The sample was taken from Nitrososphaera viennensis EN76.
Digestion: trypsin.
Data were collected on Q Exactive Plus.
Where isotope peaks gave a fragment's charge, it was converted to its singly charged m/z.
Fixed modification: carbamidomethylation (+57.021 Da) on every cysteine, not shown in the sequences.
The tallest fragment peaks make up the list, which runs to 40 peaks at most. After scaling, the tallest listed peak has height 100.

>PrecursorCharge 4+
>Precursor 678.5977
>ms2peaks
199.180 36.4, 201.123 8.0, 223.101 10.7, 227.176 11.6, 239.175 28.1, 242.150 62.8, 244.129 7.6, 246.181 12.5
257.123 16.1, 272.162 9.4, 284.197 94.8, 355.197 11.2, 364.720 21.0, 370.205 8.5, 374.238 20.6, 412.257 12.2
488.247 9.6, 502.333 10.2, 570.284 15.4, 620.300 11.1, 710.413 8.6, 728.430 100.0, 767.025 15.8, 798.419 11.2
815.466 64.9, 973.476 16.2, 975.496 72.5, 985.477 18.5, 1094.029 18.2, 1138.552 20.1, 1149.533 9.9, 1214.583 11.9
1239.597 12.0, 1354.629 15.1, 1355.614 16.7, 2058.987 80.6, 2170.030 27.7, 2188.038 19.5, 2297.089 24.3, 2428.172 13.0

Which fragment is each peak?
- y2, 246.181
- y3, 374.238
- y4, 502.333
- y6, 728.430
- y6++, 364.720
- y7, 815.466
- y8, 975.496
- y8++, 488.247
- y9, 1138.552
- y10, 1239.597
- y10++, 620.300
- y11, 1354.629
- y13++, 798.419
- y17, 2058.987
- y18++, 1094.029
- y20, 2428.172
- y20++, 1214.583
- b3, 284.197
- y6-H2O, 710.413
- y18-NH3, 2170.030
- y19-H2O, 2297.089
- y19-NH3++, 1149.533
- IL-CO internal, 199.180
- IL internal, 227.176
- LQ internal, 242.150
- DK internal, 244.129
- QQ internal, 257.123
- PEK internal, 355.197
- LQQ internal, 370.205
- GILQ internal, 412.257

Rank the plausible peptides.
IGILQQNSFDKIDTYCSPEKQVK [99%]

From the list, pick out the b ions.
b3.

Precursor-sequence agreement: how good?
theoretical_mz=678.5982; error=-0.7 ppm.

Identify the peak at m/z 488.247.
The ion y8++ gives the peak at m/z 488.247; it corresponds to the last 8 residues (CSPEKQVK), charge 2+.